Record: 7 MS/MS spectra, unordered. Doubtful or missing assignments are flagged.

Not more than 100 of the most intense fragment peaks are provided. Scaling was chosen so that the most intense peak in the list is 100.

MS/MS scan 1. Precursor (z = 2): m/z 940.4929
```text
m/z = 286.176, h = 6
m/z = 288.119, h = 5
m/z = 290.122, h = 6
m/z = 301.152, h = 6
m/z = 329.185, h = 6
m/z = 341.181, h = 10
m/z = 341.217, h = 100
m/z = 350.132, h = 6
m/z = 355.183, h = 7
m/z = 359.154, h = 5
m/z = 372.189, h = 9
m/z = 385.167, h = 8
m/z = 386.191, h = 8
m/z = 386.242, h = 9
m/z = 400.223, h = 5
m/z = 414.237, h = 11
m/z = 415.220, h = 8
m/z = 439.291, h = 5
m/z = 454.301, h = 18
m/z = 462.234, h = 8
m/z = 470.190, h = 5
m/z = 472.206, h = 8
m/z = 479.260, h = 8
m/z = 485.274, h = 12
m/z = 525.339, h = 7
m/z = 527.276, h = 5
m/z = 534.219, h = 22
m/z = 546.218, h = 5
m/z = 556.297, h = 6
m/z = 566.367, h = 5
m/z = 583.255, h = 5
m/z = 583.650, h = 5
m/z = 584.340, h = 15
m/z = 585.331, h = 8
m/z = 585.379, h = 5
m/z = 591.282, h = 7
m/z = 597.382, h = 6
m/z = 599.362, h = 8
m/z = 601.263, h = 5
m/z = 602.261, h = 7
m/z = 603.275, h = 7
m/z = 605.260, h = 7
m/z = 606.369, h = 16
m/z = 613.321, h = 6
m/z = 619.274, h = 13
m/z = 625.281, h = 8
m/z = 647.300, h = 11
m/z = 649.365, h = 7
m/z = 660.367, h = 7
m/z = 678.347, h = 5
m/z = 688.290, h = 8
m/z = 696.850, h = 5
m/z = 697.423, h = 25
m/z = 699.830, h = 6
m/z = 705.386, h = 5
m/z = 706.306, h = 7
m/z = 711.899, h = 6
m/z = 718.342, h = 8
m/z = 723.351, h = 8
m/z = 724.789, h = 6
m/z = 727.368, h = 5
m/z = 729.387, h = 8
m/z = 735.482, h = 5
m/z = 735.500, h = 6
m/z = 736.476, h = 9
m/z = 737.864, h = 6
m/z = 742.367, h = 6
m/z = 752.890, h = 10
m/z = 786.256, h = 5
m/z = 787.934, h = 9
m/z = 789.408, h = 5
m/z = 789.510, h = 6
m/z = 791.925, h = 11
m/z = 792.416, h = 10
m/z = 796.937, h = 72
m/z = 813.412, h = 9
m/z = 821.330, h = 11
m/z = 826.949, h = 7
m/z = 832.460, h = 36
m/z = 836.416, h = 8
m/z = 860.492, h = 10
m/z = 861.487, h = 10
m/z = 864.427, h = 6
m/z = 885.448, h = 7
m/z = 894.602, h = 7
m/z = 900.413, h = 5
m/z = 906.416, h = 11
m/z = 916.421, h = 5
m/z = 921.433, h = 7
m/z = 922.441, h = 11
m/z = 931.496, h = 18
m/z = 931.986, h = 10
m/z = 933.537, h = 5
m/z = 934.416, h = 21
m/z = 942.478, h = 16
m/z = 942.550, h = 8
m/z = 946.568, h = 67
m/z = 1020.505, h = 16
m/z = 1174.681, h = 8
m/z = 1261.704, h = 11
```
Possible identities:
1) LSGGVAVLYVGAASEVEMK (fairly high, 90%)
Calculated mass: 1878.9761 Da | Mass error: -2.6 ppm | Cleavages seen: 7 of 18 | Neutral mass: 1878.971 Da
Matched peaks: a5 386.242 | b5 414.237 | b6 485.274 | b7 584.340 | b8 697.423 | b9 860.492 | b9 13C 861.487 | y8 864.427 | y9 921.433 | precursor-H2O^2+ 931.496 | precursor-NH3^2+ 931.986 | y10 1020.505

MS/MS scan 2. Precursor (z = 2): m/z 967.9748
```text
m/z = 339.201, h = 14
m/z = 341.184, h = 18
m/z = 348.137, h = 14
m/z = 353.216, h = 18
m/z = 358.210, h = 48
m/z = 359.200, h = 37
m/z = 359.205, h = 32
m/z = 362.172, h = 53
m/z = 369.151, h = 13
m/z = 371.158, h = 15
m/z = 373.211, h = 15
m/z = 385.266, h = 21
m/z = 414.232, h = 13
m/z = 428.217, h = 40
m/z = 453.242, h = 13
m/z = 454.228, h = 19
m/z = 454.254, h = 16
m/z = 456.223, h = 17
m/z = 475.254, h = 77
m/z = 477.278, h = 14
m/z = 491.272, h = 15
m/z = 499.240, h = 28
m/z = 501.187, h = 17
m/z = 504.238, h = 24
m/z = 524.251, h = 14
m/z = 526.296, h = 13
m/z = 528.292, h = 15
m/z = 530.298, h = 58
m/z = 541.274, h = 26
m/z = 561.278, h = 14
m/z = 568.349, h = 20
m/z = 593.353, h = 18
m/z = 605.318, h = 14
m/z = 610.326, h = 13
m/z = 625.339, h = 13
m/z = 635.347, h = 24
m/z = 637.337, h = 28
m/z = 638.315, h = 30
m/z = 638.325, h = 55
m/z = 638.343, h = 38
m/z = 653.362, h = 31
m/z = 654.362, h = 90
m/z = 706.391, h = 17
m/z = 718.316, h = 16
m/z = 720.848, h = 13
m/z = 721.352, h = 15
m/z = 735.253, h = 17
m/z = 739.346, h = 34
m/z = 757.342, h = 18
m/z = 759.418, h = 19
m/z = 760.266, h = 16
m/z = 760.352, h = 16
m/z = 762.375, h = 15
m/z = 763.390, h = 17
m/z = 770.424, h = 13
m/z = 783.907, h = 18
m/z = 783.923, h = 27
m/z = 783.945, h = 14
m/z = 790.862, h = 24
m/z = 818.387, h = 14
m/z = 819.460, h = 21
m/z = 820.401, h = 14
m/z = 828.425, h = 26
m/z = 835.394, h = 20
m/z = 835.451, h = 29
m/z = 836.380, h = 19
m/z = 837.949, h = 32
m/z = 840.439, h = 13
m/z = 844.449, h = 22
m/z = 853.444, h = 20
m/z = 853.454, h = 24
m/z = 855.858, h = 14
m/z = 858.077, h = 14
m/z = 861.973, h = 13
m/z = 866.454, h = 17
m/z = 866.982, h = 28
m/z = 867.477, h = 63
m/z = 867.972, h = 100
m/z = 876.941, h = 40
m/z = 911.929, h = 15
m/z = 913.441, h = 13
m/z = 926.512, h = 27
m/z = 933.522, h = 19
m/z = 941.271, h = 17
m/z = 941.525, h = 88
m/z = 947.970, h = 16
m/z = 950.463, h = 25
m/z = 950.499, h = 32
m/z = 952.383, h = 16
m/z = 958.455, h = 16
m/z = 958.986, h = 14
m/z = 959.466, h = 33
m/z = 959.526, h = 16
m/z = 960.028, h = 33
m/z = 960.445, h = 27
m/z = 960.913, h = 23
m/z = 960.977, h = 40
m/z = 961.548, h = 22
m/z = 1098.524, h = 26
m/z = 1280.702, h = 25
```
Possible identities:
1) DFVLYTVDENGNPIPNK (fairly high, 90%)
Calculated mass: 1933.9422 Da | Mass error: -3.7 ppm | Cleavages seen: 6 of 16 | Neutral mass: 1933.935 Da
Matched peaks: y3-NH3 341.184 | y3 358.210 | b3 362.172 | b4 475.254 | y5 568.349 | a5 610.326 | b5 638.315 | b6-H2O 721.352 | y15-NH3^2+ 828.425 | y8 853.454 | precursor-H2O^2+ 958.986 | precursor-NH3^2+ 959.466

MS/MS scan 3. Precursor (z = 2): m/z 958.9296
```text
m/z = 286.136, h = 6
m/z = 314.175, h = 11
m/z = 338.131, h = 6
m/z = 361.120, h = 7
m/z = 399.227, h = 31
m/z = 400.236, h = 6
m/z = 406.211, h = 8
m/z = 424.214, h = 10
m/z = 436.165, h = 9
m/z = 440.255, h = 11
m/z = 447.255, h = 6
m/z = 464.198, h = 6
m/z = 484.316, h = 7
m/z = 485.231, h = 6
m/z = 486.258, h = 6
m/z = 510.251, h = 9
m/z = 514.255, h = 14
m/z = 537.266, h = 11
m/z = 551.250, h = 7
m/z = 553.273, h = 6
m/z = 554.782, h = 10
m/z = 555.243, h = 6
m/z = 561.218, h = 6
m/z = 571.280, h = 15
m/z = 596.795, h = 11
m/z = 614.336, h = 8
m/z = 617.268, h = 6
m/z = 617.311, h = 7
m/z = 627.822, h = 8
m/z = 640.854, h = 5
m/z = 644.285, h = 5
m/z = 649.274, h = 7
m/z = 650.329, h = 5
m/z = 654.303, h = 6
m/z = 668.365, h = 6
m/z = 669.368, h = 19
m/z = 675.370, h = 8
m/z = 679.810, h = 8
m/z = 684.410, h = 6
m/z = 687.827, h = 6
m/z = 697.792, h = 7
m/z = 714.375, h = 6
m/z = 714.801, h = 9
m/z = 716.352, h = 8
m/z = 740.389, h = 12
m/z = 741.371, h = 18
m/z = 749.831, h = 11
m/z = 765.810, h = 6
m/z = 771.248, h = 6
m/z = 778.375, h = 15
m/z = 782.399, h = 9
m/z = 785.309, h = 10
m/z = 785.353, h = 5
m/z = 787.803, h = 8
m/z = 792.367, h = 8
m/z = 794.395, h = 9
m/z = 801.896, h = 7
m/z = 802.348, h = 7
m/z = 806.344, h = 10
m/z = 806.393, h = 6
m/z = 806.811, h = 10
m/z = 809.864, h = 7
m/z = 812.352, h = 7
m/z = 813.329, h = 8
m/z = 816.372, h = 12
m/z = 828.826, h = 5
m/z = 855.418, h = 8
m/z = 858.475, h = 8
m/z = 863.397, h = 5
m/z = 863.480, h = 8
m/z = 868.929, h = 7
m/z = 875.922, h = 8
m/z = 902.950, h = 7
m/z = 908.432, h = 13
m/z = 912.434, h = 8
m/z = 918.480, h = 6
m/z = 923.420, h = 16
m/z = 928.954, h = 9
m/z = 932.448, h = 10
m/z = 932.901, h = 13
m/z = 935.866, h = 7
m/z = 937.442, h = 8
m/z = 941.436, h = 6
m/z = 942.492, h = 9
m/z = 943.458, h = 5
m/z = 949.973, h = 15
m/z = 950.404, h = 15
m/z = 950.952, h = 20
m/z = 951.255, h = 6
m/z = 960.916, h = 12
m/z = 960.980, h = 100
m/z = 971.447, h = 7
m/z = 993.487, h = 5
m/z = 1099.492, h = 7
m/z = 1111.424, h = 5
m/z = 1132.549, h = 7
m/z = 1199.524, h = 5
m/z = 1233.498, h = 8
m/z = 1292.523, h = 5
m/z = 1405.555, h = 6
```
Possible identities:
1) GDILIDGGNSYYEDTER (fairly high, 90%)
Calculated mass: 1915.8436 Da | Mass error: +0.6 ppm | Cleavages seen: 8 of 16 | Neutral mass: 1915.845 Da
Matched peaks: b3 286.136 | b4 399.227 | y5 649.274 | b8 741.371 | y6 812.352 | y14^2+ 816.372 | b9 855.418 | precursor-NH3^2+ 950.404 | y10 1233.498 | y12 1405.555

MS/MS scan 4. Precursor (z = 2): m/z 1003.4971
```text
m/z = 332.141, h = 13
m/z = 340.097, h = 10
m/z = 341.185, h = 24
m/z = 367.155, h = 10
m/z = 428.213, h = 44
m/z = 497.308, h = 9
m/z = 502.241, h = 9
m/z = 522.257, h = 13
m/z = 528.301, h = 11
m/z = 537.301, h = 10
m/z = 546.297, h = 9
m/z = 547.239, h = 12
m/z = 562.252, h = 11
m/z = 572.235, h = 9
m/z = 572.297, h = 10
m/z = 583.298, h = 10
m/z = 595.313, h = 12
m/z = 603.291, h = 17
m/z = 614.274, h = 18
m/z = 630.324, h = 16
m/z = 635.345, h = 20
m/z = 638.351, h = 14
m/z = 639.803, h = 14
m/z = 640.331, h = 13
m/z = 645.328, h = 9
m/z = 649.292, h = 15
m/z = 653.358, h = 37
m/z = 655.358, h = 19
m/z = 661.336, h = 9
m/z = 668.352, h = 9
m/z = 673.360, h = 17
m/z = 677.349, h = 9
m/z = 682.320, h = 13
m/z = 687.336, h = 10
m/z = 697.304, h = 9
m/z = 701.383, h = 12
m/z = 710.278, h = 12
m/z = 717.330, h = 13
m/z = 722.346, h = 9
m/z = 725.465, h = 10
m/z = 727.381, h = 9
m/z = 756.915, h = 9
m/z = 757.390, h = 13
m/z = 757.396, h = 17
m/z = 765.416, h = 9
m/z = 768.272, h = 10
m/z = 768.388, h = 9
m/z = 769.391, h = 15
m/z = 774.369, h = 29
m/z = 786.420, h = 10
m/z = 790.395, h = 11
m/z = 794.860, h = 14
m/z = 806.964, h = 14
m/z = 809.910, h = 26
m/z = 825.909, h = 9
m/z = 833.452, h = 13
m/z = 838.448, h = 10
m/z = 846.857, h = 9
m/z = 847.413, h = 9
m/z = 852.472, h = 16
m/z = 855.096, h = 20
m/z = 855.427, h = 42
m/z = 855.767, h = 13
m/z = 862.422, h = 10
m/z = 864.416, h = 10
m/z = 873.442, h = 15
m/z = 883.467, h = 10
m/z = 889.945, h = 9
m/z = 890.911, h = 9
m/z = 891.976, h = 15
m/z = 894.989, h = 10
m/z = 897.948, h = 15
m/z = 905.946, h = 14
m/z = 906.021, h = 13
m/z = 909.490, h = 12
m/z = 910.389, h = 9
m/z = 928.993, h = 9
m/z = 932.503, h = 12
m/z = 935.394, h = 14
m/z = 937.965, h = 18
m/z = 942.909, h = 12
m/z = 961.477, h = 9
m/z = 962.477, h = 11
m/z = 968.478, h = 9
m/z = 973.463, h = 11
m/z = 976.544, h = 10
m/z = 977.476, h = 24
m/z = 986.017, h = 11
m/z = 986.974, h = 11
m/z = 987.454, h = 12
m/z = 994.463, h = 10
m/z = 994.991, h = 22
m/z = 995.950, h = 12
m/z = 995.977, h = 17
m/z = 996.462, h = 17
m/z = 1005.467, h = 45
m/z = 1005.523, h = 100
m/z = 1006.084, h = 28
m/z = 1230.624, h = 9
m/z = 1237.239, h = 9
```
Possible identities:
1) GFLEVETPM[Oxidation]LVGSTPEGAR (fairly high, 90%)
Calculated mass: 2004.9826 Da | Mass error: -1.5 ppm | Cleavages seen: 4 of 18 | Neutral mass: 2004.980 Da
Matched peaks: b5 546.297 | y6 630.324 | y14-NH3^2+ 722.346 | b8-H2O 855.427 | b8 873.442 | precursor-NH3^2+ 994.991 | y12 1230.624

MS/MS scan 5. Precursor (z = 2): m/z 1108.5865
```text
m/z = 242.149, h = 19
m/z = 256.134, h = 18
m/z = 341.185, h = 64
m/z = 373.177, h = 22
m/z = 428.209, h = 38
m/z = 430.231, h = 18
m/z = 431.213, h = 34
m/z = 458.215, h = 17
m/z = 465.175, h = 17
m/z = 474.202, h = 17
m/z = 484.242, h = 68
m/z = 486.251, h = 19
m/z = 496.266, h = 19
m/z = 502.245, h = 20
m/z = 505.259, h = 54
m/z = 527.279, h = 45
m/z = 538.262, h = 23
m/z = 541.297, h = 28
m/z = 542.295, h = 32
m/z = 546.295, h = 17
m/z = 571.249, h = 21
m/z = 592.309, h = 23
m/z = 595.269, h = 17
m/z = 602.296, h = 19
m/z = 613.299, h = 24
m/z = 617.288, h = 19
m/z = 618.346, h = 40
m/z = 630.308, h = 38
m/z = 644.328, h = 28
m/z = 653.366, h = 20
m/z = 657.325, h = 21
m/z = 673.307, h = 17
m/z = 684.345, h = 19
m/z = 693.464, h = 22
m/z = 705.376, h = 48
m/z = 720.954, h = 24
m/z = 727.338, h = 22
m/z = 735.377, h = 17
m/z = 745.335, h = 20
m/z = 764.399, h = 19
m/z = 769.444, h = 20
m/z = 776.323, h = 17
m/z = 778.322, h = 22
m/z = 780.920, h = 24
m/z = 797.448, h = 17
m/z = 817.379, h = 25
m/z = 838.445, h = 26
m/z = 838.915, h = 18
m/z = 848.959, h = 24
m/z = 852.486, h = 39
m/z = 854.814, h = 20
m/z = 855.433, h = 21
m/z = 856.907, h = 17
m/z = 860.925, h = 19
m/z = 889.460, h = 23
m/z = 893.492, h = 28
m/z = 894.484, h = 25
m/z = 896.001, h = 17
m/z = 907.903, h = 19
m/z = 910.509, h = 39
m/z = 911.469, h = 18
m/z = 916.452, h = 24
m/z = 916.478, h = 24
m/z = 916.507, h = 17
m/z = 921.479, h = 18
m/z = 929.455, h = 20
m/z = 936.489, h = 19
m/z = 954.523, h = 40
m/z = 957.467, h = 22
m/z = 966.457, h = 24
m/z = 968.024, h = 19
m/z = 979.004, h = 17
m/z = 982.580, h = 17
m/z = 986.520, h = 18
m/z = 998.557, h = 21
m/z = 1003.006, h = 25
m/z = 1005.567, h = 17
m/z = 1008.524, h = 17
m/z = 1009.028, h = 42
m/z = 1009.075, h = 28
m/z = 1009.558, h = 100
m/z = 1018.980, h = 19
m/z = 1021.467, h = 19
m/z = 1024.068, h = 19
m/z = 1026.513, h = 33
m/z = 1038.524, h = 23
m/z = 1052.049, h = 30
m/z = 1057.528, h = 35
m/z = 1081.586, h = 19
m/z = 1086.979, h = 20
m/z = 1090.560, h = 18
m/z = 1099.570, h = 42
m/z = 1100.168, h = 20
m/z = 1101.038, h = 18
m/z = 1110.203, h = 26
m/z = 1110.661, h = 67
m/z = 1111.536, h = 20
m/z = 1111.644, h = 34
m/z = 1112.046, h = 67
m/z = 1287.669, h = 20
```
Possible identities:
1) TVETAGADALEINILSLQTEK (fairly high, 90%)
Calculated mass: 2215.1584 Da | Mass error: +0.0 ppm | Cleavages seen: 9 of 20 | Neutral mass: 2215.158 Da
Matched peaks: b4 431.213 | b5-H2O 484.242 | b5 502.245 | y4 505.259 | y5 618.346 | b7 630.308 | y6 705.376 | b8 745.335 | y16-H2O^2+ 848.959 | b10 929.455 | y19^2+ 1008.524 | precursor-H2O^2+ 1099.570

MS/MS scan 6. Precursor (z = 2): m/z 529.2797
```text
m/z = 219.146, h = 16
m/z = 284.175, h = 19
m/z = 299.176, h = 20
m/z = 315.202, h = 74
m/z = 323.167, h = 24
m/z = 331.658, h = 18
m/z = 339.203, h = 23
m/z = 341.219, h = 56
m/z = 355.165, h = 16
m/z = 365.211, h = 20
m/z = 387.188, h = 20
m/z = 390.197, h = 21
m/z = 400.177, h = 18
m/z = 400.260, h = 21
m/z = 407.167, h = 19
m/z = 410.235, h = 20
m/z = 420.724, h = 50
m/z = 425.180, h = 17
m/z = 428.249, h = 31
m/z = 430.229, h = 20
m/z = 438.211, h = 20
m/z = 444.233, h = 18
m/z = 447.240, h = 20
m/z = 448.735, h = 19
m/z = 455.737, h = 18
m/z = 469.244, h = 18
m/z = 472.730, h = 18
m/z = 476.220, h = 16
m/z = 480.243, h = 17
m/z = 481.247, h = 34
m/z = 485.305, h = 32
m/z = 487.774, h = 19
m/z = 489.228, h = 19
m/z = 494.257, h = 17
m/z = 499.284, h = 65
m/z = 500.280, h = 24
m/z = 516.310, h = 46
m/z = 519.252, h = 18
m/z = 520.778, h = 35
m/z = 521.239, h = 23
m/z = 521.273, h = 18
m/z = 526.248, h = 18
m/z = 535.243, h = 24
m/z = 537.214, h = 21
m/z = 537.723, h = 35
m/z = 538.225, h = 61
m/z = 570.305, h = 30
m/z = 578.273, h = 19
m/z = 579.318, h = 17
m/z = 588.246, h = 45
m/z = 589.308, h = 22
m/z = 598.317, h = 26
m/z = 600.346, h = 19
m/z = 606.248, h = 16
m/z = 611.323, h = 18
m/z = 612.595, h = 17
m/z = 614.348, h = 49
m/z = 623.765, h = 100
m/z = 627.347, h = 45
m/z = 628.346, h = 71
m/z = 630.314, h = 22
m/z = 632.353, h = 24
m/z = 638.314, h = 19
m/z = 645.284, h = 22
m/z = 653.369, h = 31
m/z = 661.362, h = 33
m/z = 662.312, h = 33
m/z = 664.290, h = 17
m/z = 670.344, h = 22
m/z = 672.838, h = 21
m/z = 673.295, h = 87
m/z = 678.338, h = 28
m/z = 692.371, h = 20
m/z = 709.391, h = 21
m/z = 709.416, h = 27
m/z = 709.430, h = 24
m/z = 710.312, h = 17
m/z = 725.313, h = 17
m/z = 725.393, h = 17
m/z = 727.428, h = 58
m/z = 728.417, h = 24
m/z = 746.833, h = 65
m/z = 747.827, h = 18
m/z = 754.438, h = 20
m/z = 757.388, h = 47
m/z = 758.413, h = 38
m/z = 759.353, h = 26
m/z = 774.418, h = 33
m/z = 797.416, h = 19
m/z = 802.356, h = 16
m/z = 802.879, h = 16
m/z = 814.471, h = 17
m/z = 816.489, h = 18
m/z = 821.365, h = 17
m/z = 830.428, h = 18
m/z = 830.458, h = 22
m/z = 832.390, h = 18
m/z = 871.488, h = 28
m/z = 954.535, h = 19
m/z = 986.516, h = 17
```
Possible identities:
1) ADGSLEGLPAK (fairly high, 90%)
Calculated mass: 1056.5451 Da | Mass error: -0.3 ppm | Cleavages seen: 7 of 10 | Neutral mass: 1056.545 Da
Matched peaks: y3 315.202 | y5 485.305 | y6 614.348 | y7-H2O 709.430 | y7 727.428 | y8 814.471 | y9 871.488 | y10 986.516

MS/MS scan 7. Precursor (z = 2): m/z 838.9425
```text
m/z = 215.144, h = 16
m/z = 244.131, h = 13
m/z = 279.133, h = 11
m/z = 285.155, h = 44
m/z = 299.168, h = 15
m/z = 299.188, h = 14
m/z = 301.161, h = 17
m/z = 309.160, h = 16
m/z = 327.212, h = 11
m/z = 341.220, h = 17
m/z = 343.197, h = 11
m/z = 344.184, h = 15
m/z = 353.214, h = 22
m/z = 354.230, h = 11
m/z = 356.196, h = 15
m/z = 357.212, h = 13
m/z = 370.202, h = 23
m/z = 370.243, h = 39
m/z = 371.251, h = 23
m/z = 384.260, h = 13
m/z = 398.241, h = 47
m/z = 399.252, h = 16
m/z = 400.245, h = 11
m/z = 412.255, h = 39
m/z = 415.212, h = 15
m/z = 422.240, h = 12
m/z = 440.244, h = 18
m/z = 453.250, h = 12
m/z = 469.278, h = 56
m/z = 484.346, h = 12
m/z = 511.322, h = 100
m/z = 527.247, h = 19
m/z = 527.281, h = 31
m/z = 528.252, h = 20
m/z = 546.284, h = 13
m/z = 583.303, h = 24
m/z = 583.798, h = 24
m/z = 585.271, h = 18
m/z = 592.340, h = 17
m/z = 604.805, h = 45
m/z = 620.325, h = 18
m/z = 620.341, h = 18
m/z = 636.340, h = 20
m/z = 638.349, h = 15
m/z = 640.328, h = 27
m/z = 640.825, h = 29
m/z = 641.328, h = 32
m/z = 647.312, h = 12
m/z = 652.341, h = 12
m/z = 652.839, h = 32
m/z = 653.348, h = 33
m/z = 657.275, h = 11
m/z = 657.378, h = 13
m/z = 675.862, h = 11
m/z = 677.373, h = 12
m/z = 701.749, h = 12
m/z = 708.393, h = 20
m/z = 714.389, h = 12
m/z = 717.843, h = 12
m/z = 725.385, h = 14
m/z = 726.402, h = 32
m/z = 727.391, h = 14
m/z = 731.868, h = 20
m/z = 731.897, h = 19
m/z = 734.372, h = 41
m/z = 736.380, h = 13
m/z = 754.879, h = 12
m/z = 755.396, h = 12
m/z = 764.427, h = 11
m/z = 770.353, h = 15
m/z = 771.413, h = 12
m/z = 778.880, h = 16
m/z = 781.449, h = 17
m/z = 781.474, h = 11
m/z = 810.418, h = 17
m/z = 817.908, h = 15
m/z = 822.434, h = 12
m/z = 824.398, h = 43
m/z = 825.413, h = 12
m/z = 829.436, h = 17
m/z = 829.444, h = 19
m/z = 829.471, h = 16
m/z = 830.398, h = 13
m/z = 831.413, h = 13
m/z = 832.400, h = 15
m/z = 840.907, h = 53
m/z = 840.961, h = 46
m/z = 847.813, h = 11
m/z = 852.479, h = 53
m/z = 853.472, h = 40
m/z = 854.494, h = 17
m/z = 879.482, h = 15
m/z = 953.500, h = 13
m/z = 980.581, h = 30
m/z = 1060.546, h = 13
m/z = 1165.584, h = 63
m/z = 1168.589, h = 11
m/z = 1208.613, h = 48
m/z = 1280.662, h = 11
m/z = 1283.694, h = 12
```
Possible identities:
1) VNAIAPGFFLTEQNR (low, 50%)
2) something else (low, 50%)
Neutral mass: 1675.870 Da
Matched peaks: b3 285.155 | b4 398.241 | b5 469.278 | y4-H2O 528.252 | y10^2+ 604.805 | y11^2+ 640.328 | y11^2+ 13C 640.825 | y11^2+ 13C2 641.328 | y5 647.312 | y10 1208.613

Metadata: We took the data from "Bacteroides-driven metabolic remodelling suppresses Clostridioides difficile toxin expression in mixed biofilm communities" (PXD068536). The sample analysed here came from Phocaeicola dorei CL02T00C15. The study asks how Bacteroides species change Clostridioides difficile toxin expression in mixed biofilms. Proteomics compares Phocaeicola (Bacteroides) dorei biofilms grown alone with biofilms co-cultured with C. difficile, three biological replicates each. Proteins were digested with trypsin. The instrument in this experiment was timsTOF Pro.